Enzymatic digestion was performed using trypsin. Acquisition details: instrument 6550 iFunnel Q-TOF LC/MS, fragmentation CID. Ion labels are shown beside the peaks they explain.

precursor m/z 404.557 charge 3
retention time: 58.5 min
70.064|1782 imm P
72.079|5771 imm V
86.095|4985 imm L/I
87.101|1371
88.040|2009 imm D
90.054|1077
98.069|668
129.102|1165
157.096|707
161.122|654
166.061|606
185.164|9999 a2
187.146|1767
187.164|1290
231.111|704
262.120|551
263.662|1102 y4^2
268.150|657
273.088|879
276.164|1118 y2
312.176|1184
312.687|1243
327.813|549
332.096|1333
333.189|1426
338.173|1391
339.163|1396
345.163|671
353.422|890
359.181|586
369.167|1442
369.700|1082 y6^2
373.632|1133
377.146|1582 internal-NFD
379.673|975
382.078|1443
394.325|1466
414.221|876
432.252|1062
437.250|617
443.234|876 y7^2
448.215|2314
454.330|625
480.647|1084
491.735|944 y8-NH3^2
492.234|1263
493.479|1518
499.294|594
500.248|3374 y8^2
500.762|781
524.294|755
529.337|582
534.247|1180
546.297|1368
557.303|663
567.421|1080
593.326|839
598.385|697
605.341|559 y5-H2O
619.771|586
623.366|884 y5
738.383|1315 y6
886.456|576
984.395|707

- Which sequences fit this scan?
  1) VINFDPLHTR	98%

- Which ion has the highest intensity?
  The m/z 185.164 peak is a2, meaning the first 2 residues (VI), charge 1+, minus CO.

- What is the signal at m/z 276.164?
  Identity of m/z 276.164: y2 - the last 2 residues (TR), charge 1+.

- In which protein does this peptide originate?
  Arginine/serine-rich-splicing factor RSP31 (L484_023468, W9S2E8, Morus notabilis), residues 95 to 104.